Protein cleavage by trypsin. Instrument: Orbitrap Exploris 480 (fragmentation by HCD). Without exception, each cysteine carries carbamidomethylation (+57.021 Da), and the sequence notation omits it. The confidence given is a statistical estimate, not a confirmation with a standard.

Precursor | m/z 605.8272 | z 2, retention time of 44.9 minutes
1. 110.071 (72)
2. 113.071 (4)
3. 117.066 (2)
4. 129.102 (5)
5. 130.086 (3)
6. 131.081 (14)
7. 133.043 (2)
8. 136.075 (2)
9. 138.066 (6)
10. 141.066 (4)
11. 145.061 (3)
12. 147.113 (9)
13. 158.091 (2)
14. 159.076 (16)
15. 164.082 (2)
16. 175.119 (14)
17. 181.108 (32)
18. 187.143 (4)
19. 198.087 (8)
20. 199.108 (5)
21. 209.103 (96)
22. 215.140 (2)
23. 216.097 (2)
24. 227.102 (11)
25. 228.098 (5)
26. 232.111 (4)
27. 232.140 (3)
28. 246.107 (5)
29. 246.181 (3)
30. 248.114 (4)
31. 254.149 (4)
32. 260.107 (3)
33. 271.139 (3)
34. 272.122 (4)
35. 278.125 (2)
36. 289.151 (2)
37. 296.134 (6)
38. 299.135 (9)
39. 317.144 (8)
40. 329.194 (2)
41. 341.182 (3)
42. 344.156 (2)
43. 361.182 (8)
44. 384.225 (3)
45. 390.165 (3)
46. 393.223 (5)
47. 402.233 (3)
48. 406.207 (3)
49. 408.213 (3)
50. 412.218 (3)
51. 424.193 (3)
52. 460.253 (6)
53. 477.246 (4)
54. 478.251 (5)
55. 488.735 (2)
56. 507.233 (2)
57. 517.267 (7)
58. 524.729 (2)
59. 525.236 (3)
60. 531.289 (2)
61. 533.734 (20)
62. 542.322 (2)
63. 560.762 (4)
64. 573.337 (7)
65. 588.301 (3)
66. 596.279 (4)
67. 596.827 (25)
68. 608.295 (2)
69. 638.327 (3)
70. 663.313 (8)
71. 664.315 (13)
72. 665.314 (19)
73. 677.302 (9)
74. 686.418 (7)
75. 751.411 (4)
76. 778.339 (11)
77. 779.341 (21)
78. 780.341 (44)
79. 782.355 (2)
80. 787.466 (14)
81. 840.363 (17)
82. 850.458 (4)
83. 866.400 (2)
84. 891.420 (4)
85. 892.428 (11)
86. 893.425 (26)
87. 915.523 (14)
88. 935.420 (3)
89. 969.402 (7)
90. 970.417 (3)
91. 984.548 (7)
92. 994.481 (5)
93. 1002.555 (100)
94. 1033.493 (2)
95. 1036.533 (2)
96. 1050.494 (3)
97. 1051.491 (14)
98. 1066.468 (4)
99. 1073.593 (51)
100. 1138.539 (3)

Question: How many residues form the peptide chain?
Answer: Residues: 11.

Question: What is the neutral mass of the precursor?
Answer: Neutral mass = 2 × (m/z − 1.00728) = 1209.640 Da.

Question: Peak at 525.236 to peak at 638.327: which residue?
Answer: The observed gap, 113.091, agrees with the residue mass of leucine or isoleucine (L/I), 113.084.

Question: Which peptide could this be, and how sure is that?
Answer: HASQTLLVGER
P(correct): 99%

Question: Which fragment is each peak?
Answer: 175.119 is y1 +R, 361.182 is y3 +GE, 460.253 is y4 +V, 573.337 is y5 +L, 686.418 is y6 +L, 787.466 is y7 +T, 915.523 is y8 +Q, 1002.555 is y9 +S, 1073.593 is y10 +A, 209.103 is b2 +HA, 296.134 is b3 +S, 424.193 is b4 +Q, 525.236 is b5 +T, 638.327 is b6 +L, 751.411 is b7 +L, 1036.533 is b10 +VGE, 158.091 is y1-NH3, 344.156 is y3-NH3, 984.548 is y9-H2O, 278.125 is b3-H2O, 507.233 is b5-H2O, 181.108 is a2, 596.827 is parent-H2O++, 187.143 is int(TL-CO), 215.140 is int(TL), 110.071 is Imm-H
Probably co-isolated: ASGTLDGEACVK [z=2] - 147.113 is y1, 159.076 is b2, 216.097 is b3, 246.181 is y2, 317.144 is b4, 477.246 is y4, 663.313 is y6, 778.339 is y7, 891.420 is y8